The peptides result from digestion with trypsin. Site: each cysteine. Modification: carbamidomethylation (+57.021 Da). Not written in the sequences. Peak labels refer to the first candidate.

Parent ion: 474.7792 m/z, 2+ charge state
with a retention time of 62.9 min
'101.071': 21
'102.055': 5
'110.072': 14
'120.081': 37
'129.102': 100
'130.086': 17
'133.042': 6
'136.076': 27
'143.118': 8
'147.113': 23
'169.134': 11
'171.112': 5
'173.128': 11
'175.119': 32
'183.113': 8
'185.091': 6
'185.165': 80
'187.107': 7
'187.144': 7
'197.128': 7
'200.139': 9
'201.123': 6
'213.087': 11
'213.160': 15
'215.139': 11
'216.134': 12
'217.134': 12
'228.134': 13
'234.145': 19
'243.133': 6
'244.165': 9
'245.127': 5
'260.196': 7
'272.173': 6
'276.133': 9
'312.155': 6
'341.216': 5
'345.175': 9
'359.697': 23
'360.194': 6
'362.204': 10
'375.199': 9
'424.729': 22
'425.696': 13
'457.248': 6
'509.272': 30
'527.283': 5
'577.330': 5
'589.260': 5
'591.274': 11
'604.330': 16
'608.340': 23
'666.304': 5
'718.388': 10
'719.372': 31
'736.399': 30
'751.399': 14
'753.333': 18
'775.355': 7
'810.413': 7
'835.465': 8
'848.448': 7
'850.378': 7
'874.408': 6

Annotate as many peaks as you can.
y1 +K = 147.113 | y2 +S = 234.145 | y3 +Q = 362.204 | y4 +F = 509.272 | y5 +V = 608.340 | y6 +Q = 736.399 | y7 +V = 835.465 | b2 +LV = 213.160 | b3 +Q = 341.216 | y1-H2O = 129.102 | y1-NH3 = 130.086 | y2-H2O = 216.134 | y3-NH3 = 345.175 | y6-H2O = 718.388 | y6-NH3 = 719.372 | y6-H2O(2+) = 359.697 | y6-NH3(2+) = 360.194 | a2 = 185.165 | int VQ-CO = 200.139 | int VQ = 228.134 | int FQ = 276.133 | Q immonium = 101.071 | F immonium = 120.081

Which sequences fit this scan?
{"LVQVFQSK": 0.99}

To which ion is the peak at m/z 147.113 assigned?
The peak at m/z 147.113 is the ion y1, which here means the last residue (K), charge 1+.

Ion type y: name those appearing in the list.
y1, y2, y3, y4, y5, y6 and y7.

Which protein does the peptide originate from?
Adenylate cyclase type 6 (Adcy6, Q01341), residues 120 to 127.

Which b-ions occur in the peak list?
b2 and b3.